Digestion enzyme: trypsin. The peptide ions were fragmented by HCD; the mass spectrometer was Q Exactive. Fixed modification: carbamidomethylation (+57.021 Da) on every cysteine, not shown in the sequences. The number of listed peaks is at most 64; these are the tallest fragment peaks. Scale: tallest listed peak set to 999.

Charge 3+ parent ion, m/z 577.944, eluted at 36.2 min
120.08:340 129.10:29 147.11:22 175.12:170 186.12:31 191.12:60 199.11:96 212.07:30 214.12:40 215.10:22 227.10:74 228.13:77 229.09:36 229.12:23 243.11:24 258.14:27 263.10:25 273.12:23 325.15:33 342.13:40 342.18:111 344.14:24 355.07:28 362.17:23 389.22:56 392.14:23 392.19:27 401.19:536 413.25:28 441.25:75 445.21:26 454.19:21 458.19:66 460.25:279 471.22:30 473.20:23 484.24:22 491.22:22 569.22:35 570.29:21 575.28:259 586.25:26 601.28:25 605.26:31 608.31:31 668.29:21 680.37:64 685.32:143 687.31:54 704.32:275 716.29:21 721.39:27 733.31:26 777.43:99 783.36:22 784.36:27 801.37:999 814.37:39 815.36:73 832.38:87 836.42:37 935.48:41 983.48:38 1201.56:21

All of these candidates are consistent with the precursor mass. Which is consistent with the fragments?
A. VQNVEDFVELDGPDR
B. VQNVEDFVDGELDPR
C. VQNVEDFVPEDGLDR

C, namely VQNVEDFVPEDGLDR.

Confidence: secure
Peak labels: imm. F 120.08, y1 175.12, int(NV-CO) 186.12, int(PE-CO) 199.11, int(NV) 214.12, int(PE) 227.10, b2 228.13, int(VE) 229.12, int(QN) 243.11, int(DF) 263.10, y2-NH3 273.12, b3-NH3 325.15, int(PED) 342.13, b3 342.18, int(VED) 344.14, int(DFV) 362.17, int(EDF) 392.14, y7-H2O++ 392.19, y7++ 401.19, a4 413.25, b4 441.25, int(NVED) 458.19, y4 460.25, int(QNVE) 471.22, int(VEDF) 491.22, b5 570.29, y5 575.28, b6-NH3 668.29, b6 685.32, y12-NH3++ 687.31, y6 704.32, y7-H2O 783.36, y7 801.37, b7-H2O 814.37, b7-NH3 815.36, b7 832.38